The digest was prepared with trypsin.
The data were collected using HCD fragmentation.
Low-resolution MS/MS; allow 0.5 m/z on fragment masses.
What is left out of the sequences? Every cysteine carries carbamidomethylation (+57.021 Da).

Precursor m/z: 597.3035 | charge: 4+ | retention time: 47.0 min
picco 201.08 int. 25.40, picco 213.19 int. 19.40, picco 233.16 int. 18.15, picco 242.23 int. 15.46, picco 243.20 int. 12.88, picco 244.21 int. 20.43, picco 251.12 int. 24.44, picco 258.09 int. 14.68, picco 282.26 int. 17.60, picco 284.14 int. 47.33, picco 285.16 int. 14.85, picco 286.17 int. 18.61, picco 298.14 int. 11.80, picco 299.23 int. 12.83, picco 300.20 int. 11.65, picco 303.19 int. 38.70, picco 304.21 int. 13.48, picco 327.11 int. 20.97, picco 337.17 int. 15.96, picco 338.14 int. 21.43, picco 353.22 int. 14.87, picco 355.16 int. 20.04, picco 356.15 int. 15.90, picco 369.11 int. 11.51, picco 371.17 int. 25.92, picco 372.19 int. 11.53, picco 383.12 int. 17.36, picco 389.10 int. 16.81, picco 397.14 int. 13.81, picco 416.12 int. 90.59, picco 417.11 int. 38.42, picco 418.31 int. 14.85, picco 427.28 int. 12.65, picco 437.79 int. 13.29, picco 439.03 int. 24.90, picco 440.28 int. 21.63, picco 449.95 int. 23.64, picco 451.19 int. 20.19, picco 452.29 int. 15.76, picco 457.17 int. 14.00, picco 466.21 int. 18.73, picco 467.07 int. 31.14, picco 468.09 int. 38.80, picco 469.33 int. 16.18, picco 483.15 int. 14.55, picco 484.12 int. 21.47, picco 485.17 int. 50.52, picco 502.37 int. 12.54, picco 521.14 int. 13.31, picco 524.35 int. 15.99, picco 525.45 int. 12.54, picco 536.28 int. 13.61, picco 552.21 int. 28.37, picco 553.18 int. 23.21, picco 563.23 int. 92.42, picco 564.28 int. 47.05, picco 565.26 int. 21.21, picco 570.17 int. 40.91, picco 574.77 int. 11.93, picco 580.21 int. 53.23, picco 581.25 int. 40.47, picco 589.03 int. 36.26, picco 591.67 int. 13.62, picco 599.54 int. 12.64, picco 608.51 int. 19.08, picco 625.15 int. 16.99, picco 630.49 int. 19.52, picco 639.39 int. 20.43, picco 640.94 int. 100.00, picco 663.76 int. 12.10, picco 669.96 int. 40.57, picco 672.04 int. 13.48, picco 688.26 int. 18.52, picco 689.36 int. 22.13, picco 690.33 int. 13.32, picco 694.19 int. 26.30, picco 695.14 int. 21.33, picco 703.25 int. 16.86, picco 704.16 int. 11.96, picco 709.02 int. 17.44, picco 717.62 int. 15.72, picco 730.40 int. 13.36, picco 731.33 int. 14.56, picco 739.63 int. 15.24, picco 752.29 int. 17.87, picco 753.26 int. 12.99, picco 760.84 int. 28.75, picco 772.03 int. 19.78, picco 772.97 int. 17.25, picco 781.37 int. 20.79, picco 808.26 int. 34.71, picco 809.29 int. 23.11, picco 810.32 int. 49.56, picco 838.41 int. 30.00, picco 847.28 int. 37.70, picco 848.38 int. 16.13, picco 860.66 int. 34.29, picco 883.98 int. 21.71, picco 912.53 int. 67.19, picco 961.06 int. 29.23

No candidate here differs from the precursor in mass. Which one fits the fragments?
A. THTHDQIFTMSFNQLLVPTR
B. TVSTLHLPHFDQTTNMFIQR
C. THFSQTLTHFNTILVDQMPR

The answer is B. Number of matched b and y ions: 8 for A, 20 for B and 3 for C.

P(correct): 99%
Explained peaks:
mz,ion
303.19,y2
416.12,y3
563.23,y4
694.19,y5
808.26,y6
201.08,b2
389.10,b4
752.29,b7
847.28,b15++
912.53,b16++
484.12,b5-H2O
809.29,y6 M+1